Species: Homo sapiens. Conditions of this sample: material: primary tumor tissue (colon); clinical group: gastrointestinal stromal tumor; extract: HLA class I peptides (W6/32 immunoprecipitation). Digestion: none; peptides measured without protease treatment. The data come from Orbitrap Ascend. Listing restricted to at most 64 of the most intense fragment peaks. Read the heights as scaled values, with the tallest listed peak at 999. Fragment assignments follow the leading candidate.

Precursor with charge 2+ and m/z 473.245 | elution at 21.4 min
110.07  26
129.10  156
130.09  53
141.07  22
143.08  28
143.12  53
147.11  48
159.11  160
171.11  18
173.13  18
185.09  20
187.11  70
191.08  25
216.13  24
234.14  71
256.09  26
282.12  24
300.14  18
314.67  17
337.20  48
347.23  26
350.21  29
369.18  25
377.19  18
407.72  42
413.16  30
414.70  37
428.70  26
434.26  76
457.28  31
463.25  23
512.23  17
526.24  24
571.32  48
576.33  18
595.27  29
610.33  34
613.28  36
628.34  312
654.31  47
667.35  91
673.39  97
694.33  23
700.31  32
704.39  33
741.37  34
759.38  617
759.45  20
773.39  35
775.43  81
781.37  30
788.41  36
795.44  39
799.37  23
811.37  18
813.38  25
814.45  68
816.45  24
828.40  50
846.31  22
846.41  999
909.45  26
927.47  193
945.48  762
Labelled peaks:
- 147.11: y1
- 234.14: y2
- 347.23: y3
- 434.26: y4
- 571.32: y5
- 628.34: y6
- 314.67: y6++
- 759.38: y7
- 846.41: y8
- 187.11: b2
- 512.23: b5
- 300.14: b6++
- 799.37: b8
- 129.10: y1-H2O
- 130.09: y1-NH3
- 216.13: y2-H2O
- 610.33: y6-H2O
- 741.37: y7-H2O
- 828.40: y8-H2O
- 414.70: y8-H2O++
- 694.33: b7-H2O
- 781.37: b8-H2O
- 159.11: a2
- 945.48: precursor
- 282.12: int. GHS
- 413.16: int. SMGH
- 110.07: imm. H
Candidates:
* VSMGHSISK | high, 99%
Elemental formula: C39H68N12O13S
Backbone bonds with an ion: 8 of 8
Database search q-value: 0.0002
From protein: Zinc finger protein 566 (ZNF566, Q969W8)
Location: 43-51
Likely also present: GTDPISQTK/2 at m/z 473.75, with y4 463.25, y5 576.33, y6 673.39, y7 788.41